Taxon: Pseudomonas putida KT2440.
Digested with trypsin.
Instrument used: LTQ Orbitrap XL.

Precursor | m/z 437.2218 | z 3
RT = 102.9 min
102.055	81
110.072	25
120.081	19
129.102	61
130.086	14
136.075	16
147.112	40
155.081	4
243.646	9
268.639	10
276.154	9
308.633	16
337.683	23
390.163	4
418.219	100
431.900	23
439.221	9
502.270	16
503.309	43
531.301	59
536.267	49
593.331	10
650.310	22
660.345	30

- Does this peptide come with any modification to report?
  No reportable modification.

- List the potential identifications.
  RFNIENPYEK (prob. 0.99)

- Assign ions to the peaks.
  - y1, 147.112
- y2, 276.154
- y3, 439.221
- y4, 536.267
- y4++, 268.639
- y5, 650.310
- b3, 418.219
- b4, 531.301
- b5, 660.345
- y1-H2O, 129.102
- y1-NH3, 130.086
- a4, 503.309
- int. PYE, 390.163
- E immonium, 102.055
- F immonium, 120.081
- Y immonium, 136.075

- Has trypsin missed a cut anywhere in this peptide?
  Uncut after R1; total 1.